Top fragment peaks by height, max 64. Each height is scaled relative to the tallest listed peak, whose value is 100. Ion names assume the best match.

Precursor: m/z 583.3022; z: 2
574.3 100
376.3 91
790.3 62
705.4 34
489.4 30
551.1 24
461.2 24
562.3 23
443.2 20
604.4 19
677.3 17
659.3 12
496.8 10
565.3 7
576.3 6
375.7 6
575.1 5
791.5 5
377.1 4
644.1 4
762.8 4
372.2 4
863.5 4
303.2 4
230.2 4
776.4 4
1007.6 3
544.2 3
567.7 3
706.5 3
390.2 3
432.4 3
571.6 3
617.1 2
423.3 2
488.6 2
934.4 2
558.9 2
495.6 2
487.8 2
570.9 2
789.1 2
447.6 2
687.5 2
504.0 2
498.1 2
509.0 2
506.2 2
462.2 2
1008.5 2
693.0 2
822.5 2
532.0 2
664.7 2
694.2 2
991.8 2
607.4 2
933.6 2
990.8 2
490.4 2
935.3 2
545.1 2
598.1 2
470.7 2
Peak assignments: 376.3 [y1+], 489.4 [y2+], 604.4 [y3+], 705.4 [y4+], 863.5 [y6+], 432.4 [y6++], 496.8 [y7++], 303.2 [b2+], 390.2 [b3+], 461.2 [b4+], 562.3 [b5+], 677.3 [b6+], 790.3 [b7+], 687.5 [y4-H2O+], 372.2 [b3-H2O+], 443.2 [b4-H2O+], 544.2 [b5-H2O+], 659.3 [b6-H2O+], 574.3 [prec-H2O++], 377.1 [y1+ M+1], 462.2 [b4+ M+1], 490.4 [y2+ M+1], 545.1 [b5-H2O+ M+1], 706.5 [y4+ M+1]
Sequence: (+42.01)-MESATDIK(+229.16)
P(correct): 0.99
Other candidates: none
Mods: acetylation on the N-terminus and a TMT 6/10/11-plex tag on K8
Elemental formula: C46[13C]4H85N10[15N]O18S
Mass error: -0.1 ppm
Matched intensity: 78%
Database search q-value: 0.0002
Neutral mass: 1164.590 Da
Order not fixed by the main ion series: none

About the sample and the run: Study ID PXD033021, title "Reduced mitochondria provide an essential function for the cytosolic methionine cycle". Sample source (organism): Paratrimastix pyriformis. Experimental condition: material: cells; tmt channels: differential centrifugation subcellular fractions (LOPIT). The proteins were cleaved with trypsin. Instrument: Orbitrap Fusion, CID. Expect fragment mass errors of up to 0.5 m/z.